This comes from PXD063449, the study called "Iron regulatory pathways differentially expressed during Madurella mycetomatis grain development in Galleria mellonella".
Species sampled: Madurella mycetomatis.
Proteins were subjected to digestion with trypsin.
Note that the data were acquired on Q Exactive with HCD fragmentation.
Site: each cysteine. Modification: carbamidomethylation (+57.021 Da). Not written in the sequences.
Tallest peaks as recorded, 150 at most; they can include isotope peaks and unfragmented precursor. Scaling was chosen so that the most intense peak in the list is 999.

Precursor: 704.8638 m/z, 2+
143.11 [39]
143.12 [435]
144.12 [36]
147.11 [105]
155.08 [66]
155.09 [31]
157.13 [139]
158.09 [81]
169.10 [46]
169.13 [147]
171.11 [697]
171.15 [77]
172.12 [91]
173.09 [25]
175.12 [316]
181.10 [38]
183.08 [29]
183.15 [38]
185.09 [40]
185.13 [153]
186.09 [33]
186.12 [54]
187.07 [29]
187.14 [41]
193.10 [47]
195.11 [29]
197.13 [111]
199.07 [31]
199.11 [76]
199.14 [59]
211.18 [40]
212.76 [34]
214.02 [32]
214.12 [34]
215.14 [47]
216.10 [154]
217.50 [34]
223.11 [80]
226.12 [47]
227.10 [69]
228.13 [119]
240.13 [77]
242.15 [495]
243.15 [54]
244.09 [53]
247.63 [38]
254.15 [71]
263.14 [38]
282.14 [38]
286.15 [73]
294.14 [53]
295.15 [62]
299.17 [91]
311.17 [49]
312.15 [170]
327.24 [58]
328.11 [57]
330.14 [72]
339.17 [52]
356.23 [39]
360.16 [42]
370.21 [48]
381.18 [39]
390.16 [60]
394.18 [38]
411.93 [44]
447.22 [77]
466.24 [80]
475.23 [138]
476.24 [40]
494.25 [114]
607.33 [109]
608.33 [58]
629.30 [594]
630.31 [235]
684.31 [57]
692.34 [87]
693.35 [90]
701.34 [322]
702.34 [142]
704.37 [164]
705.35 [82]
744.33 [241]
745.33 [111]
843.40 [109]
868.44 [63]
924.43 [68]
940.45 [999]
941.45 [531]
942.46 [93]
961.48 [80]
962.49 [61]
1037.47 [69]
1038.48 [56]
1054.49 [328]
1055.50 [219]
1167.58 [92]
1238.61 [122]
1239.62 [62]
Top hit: AVALNPVDYYQR (high)
Mods: none
Calculated mass: 1407.7147 Da
Precursor mass error: -1.1 ppm
Share of listed intensity explained: 62%
Bonds covered: 9 of 11
From protein: Zinc-binding alcohol dehydrogenase domain-containing protein cipB (MMYC01_209182, A0A175VQN4)
Taxon: Madurella mycetomatis
Measured neutral mass: 1407.713 Da
Fragment matches: 143.12: a(2), 144.12: a(2) M+1, 157.13: internal-AL-CO, 158.09: y(1)-NH3, 169.13: internal-PV-CO, 171.11: b(2), 172.12: b(2) M+1, 175.12: y(1), 185.13: internal-AL, 197.13: internal-PV, 228.13: internal-LN, 242.15: b(3), 243.15: b(3) M+1, 286.15: y(2)-NH3, 299.17: internal-ALN, 311.17: internal-NPV, 312.15: internal-PVD, 466.24: y(3), 629.30: y(4), 630.31: y(4) M+1, 744.33: y(5), 745.33: y(5) M+1, 843.40: y(6), 940.45: y(7), 941.45: y(7) M+1, 942.46: y(7) M+2, 1037.47: y(8)-NH3, 1054.49: y(8), 1055.50: y(8) M+1, 1167.58: y(9), 1238.61: y(10), 1239.62: y(10) M+1